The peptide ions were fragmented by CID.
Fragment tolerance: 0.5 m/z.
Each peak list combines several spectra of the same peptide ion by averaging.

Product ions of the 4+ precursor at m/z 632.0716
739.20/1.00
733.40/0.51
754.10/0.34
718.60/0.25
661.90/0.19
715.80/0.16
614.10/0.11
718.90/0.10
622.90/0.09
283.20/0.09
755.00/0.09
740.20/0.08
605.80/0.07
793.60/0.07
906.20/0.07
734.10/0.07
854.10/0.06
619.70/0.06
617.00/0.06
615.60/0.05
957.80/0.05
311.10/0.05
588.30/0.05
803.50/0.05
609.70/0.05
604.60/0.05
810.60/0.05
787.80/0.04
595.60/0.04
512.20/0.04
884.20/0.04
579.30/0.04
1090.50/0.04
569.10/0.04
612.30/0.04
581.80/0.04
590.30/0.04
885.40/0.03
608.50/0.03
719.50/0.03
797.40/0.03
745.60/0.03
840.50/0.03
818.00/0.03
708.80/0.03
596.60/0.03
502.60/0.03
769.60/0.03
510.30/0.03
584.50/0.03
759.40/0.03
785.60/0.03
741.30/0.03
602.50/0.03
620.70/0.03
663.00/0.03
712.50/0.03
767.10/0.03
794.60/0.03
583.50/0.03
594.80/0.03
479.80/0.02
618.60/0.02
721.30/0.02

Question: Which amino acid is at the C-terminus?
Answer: That is arginine (R).

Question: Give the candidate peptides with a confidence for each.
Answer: FYATEM[Oxidation]FLAIDALHQLGYIHR
Est. probability: 99%

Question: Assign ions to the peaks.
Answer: 588.30 -> y4 | 661.90 -> y11++ | 718.60 -> y12++ | 754.10 -> y13++ | 810.60 -> y14++ | 715.80 -> y18+++ | 739.20 -> y19+++ | 311.10 -> b2 | 612.30 -> b5 | 759.40 -> b6 | 906.20 -> b7 | 1090.50 -> b9 | 283.20 -> a2 | 733.40 -> y19-H2O+++ or y19-NH3+++

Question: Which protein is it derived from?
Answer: Serine/threonine-protein kinase sid2 (sid2, Q09898), residues 310 to 330.

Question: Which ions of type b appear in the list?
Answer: b2, b5, b6, b7 and b9.

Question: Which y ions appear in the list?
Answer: y4, y11, y12, y13, y14, y18 and y19.

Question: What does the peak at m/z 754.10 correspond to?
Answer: m/z 754.10 is y13++: the last 13 residues (AIDALHQLGYIHR), charge 2+.